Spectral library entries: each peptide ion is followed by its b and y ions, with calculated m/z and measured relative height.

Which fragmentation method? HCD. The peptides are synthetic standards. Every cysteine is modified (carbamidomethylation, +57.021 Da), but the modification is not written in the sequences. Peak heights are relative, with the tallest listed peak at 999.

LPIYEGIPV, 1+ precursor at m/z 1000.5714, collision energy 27
211.144, 340 <b2>
324.228, 290 <b3>
328.223, 250 <y3>
385.245, 290 <y4>
487.292, 410 <b4>
514.287, 190 <y5>
616.334, 999 <b5>
673.356, 709 <b6>
677.350, 430 <y6>
786.440, 50 <b7>
790.435, 40 <y7>
887.487, 300 <y8>

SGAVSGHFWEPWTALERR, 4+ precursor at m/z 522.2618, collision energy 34
145.061, 579 <b2>
166.114, 200 <y2++>
175.119, 220 <y1>
216.098, 330 <b3>
287.177, 60 <y4++>
315.166, 50 <b4>
331.220, 110 <y2>
373.219, 50 <y6++>
466.259, 50 <y7++>
514.785, 659 <y8++>
543.276, 400 <y12+++>
562.283, 140 <y13+++>
579.307, 210 <y9++>
591.294, 639 <y14+++>
624.316, 400 <y15+++>
644.384, 30 <y5>
647.995, 200 <y16+++>
667.003, 170 <y17+++>
672.346, 779 <y10++>
745.432, 50 <y6>
745.881, 999 <y11++>
814.410, 130 <y12++>
842.921, 180 <y13++>
878.410, 30 <b16++>
886.437, 450 <y14++>
931.511, 20 <y7>
935.971, 30 <y15++>
1028.564, 50 <y8>
1442.649, 20 <b13>

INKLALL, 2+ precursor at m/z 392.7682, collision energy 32
132.102, 949 <y1>
228.134, 130 <b2>
245.186, 290 <y2>
316.223, 30 <y3>
336.226, 70 <y6++>
356.229, 749 <b3>
469.313, 260 <b4>
540.350, 999 <b5>
557.402, 330 <y5>
653.434, 130 <b6>
671.445, 440 <y6>